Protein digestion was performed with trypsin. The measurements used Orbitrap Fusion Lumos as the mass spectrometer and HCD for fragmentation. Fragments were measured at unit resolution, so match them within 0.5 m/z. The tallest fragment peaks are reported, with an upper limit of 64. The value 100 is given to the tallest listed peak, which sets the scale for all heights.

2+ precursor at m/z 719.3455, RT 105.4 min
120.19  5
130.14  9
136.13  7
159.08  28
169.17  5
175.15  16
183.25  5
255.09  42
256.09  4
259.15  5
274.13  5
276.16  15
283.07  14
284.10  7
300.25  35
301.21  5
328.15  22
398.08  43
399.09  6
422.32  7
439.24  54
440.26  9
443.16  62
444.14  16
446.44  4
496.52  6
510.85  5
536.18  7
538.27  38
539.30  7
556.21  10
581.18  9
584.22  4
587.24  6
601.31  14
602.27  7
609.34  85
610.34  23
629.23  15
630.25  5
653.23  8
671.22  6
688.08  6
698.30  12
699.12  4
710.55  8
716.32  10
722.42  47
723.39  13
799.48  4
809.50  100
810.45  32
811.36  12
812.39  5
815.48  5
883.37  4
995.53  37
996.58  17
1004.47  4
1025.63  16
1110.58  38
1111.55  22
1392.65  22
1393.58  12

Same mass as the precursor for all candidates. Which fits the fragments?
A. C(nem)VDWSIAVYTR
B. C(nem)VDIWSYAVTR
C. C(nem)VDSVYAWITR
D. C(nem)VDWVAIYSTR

A, peptide C(nem)VDWSIAVYTR.

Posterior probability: 99%
Fragment ions: immonium Y 136.13; immonium W 159.08; y1 175.15; y2-NH3 259.15; y2 276.16; a2 300.25; b2 328.15; y3-NH3 422.32; y3 439.24; y3 M+1 440.26; b3 443.16; b3 M+1 444.14; y4 538.27; y4 M+1 539.30; y9²⁺ 556.21; a4 601.31; y5 609.34; y5 M+1 610.34; b4 629.23; b4 M+1 630.25; b5-H2O 698.30; b5-H2O M+1 699.12; prec-H2O²⁺ 710.55; b5 716.32; y6 722.42; y6 M+1 723.39; y7 809.50; y7 M+1 810.45; b7-NH3 883.37; y8 995.53; y8 M+1 996.58; y9 1110.58; y9 M+1 1111.55